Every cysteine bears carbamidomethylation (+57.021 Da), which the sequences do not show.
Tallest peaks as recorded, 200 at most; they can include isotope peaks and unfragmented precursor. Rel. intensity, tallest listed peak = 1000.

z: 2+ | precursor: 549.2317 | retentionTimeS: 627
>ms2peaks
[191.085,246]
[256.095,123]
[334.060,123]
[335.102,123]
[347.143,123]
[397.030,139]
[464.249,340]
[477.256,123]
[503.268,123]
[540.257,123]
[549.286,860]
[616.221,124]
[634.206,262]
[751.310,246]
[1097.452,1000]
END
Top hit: M[Oxidation]AQDGDPGYK
Match confidence: 0.60
Observed mass: 1096.449 Da
Marked peaks: 191.09 a2, 347.14 b3, 464.25 y4, 634.21 b6, 1097.45 p

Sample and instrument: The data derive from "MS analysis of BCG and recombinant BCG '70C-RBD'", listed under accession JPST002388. The study checks expression of a recombinant fusion protein (MPB70 C-terminal region with the SARS-CoV-2 spike receptor-binding domain) in Mycobacterium bovis BCG. Culture filtrate and cell lysate of parental BCG and recombinant BCG 70C-RBD were separated by SDS-PAGE, and bands near 40 and 60 kDa were analysed by LC-MS/MS. Sample conditions: organism: Mycobacterium bovis BCG; medium: Sauton medium; extract: SDS-PAGE gel band, in-gel trypsin digest. Cleaved with trypsin. The spectra were recorded on TripleTOF 5600.